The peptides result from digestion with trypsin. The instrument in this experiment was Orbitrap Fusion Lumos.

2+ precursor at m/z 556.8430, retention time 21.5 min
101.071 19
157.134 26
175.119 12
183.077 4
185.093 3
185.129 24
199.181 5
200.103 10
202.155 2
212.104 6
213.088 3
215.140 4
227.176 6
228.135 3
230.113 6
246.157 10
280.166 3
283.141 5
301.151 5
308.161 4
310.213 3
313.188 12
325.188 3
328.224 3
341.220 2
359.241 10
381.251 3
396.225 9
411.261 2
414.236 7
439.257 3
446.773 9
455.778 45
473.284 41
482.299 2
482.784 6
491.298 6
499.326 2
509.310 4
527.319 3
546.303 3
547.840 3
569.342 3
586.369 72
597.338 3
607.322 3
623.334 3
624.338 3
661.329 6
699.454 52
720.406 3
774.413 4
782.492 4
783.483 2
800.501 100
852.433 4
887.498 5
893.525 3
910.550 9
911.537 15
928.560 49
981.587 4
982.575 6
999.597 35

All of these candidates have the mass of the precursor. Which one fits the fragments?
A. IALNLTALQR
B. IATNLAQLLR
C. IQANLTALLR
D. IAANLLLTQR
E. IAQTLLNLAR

IAQTLLNLAR (E). Ion matches (b and y): 4 for A, 4 for B, 4 for C, 4 for D and 13 for E.

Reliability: 0.99
Identified fragments:
175.12: y1
246.16: y2
359.24: y3
473.28: y4
586.37: y5
699.45: y6
800.50: y7
928.56: y8
999.60: y9
185.13: b2
313.19: b3
414.24: b4
527.32: b5
569.34: y5-NH3
782.49: y7-H2O
910.55: y8-H2O
911.54: y8-NH3
455.78: y8-H2O(2+)
981.59: y9-H2O
982.58: y9-NH3
491.30: y9-H2O(2+)
396.23: b4-H2O
509.31: b5-H2O
157.13: a2
499.33: a5
547.84: precursor-H2O(2+)
199.18: internal LL-CO
200.10: internal AQ
212.10: internal QT-H2O
215.14: internal TL
227.18: internal LL
228.14: internal LN
230.11: internal QT
283.14: internal AQT-H2O
301.15: internal AQT
310.21: internal TLL-H2O
328.22: internal TLL
341.22: internal LLN
101.07: imm Q